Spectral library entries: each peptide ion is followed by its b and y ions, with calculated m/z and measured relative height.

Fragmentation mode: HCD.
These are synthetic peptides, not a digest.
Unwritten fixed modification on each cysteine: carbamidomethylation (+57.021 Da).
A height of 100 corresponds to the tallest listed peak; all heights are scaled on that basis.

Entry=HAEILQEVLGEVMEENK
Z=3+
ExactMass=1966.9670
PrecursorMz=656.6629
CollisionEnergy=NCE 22
147.113   6% y1
226.119   2% b4++
261.156   8% y2
346.690   8% b6++
390.198   7% y3
411.211   55% b7++
451.230   7% b4
460.745   79% b8++
468.211   4% y8++
517.287   29% b9++
519.241   17% y4
524.753   15% y9++
545.798   14% b10++
564.314   11% b5
574.287   6% y10++
610.320   18% b11++
650.281   26% y5
659.854   16% b12++
692.373   13% b6
725.374   3% b13++
749.350   19% y6
789.895   2% b14++
821.415   58% b7
878.392   14% y7
920.484   54% b8
935.414   100% y8
1033.568   10% b9
1048.498   39% y9
1090.589   3% b10
1147.566   4% y10
1219.632   7% b11
1276.609   3% y11

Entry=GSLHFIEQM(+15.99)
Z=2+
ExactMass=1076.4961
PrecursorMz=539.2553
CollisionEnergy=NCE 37
145.061   2% b2
166.053   100% y1
258.145   2% b3
294.112   6% y2
392.703   1% b7++
395.204   62% b4
423.154   1% y3
542.272   86% b5
655.356   33% b6
784.399   20% b7
912.457   3% b8

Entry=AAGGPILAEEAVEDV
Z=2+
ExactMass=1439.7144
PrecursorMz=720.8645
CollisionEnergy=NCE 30
118.086   58% y1
143.081   7% b2
233.113   100% y2
257.124   13% b4
354.177   7% b5
362.156   30% y3
467.261   45% b6
580.345   44% b7
651.382   25% b8
780.425   24% b9
909.468   40% b10
980.505   55% b11
1079.573   21% b12

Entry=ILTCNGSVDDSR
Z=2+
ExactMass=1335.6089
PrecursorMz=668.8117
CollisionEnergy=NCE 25
175.119   3% y1
227.175   50% b2
262.151   28% y2
328.223   17% b3
377.178   9% y3
488.254   3% b4
492.205   18% y4
505.204   14% y9++
555.728   100% y10++
591.273   15% y5
602.297   4% b5
612.270   22% y11++
659.318   4% b6
678.305   15% y6
735.327   35% y7
746.350   1% b7
845.419   1% b8
849.370   48% y8
960.445   2% b9
1009.400   41% y9
1075.472   5% b10
1110.448   88% y10
1223.532   6% y11

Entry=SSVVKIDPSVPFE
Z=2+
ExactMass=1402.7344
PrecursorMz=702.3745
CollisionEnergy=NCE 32
148.060   3% y1
175.071   1% b2
274.140   8% b3
295.129   33% y2
373.208   8% b4
392.182   100% y3
413.737   1% b8++
491.250   2% y4
501.303   3% b5
506.787   1% b10++
614.387   9% b6
675.335   1% y6
729.414   13% b7
826.467   1% b8
913.499   3% b9
1012.567   23% b10
1031.541   1% y9
1130.609   1% y10
1256.688   1% b12